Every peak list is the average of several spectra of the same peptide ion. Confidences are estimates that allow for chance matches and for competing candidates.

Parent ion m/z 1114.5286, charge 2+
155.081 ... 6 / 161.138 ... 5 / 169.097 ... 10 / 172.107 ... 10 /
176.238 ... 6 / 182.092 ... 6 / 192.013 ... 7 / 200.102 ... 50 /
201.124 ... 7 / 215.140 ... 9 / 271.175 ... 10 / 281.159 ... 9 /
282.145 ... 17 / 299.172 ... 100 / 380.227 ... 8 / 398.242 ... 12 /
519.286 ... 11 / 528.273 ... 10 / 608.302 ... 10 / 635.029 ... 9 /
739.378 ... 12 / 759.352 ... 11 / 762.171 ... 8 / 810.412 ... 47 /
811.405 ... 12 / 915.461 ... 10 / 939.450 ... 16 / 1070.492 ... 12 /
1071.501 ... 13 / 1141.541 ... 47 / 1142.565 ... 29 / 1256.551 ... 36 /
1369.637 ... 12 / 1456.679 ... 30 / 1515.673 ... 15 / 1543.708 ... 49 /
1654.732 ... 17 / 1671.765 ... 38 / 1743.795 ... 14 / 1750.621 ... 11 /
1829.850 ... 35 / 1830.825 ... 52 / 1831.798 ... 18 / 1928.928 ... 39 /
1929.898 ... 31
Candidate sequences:
* QAVVSAQ[+0.9840]SSLDAMEAGYSVGTR (very high)
Modified residues: deamidation on Q7
Chemical formula: C92H150N26O36S
Monoisotopic mass: 2227.0427 Da
Explained intensity: 71%
Bond coverage: 14 of 21
Protein's organism: Escherichia coli
Residues whose order the peaks leave open: Q1-A2, A6-Q7, G16-Y17, S18-R22
Fragment matches: 519.286 [y5], 739.378 [y7], 810.412 [y8], 939.450 [y9], 1070.492 [y10], 1141.541 [y11], 1256.551 [y12], 1369.637 [y13], 1456.679 [y14], 1543.708 [y15], 1743.795 [y17], 1830.825 [y18], 1929.898 [y19], 200.102 [b2], 299.172 [b3], 398.242 [b4], 1654.732 [y16-H2O], 182.092 [b2-H2O], 281.159 [b3-H2O], 282.145 [b3-NH3], 380.227 [b4-H2O], 172.107 [a2], 271.175 [a3], 201.124 [internal SL], 811.405 [y8 isotope], 1071.501 [y10 isotope], 1831.798 [y18 isotope]

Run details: Sample origin: Escherichia coli. Fragmentation = HCD.